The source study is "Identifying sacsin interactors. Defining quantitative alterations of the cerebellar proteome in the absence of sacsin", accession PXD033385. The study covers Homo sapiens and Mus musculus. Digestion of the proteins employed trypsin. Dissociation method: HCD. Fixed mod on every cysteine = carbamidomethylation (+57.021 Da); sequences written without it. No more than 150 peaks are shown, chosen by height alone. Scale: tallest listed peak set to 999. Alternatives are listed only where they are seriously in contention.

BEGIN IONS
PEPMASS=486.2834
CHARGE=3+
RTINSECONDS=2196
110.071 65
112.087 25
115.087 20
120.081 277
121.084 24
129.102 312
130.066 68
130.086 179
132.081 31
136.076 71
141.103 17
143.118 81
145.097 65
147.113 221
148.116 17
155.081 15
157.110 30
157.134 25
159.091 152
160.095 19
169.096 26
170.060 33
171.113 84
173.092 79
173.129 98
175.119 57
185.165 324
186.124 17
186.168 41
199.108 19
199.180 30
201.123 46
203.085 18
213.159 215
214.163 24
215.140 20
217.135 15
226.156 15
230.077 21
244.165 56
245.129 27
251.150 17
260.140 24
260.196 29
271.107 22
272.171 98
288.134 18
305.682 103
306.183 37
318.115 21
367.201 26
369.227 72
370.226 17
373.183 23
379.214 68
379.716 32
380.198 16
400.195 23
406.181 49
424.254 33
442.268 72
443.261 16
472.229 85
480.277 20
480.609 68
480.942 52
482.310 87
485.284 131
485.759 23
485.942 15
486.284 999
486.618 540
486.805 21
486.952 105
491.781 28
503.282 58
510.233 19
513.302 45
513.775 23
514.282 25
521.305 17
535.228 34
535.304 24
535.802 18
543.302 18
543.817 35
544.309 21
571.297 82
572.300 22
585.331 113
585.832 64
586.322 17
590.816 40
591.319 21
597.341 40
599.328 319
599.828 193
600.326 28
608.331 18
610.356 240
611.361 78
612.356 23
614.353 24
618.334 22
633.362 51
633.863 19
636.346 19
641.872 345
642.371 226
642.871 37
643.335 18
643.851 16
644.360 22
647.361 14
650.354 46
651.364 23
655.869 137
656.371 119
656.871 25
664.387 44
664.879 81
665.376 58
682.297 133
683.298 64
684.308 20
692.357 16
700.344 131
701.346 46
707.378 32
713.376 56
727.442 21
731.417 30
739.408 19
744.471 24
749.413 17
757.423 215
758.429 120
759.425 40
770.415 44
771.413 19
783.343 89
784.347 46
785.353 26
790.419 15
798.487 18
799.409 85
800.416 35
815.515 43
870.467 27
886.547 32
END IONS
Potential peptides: {"RWEVAALRSQLK": "very high, 99%"}
Mods: none
Calculated monoisotopic mass: 1455.8310 Da
Backbone bonds with an ion: 8 of 11
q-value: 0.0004
Protein match: Cytochrome b-c1 complex subunit 2, mitochondrial (Uqcrc2, Q9DB77)
Residues: 148-159
Precursor neutral mass: 1455.828 Da
Order not fixed by the main ion series: R1-E3, L7-R8
Fragment matches: p+++ = 486.284, p+++ iso1 = 486.618, y11-H2O++ = 641.872, b10++ = 599.328, y1-H2O+ = 129.102, y11-H2O++ iso1 = 642.371, y1+ = 147.113, b10++ iso1 = 599.828, y1-NH3+ = 130.086, imm. W = 159.091, b11++ = 655.869, internal LRSQ = 485.284, b11++ iso1 = 656.371, p+++ iso2 = 486.952, b3+ = 472.229, b4+ = 571.297, p-NH3+++ = 480.609, b6+ = 713.376, p-NH3+++ iso1 = 480.942, y7+ = 815.515, b10-NH3++ = 590.816, y11-H2O++ iso2 = 642.871, y8+ = 886.547, y2+ = 260.196, b10++ iso2 = 600.326, b8++ = 491.781, b11++ iso2 = 656.871, imm. R-NH3 = 112.087, b9++ = 535.304, y6+ = 744.471, b4+ iso1 = 572.300, y6-NH3+ = 727.442, b10-NH3++ iso1 = 591.319, p-H2O+++ = 480.277, imm. W iso1 = 160.095, y7-NH3+ = 798.487, b9++ iso1 = 535.802, a4+ = 543.302, y1+ iso1 = 148.116, b11-NH3++ = 647.361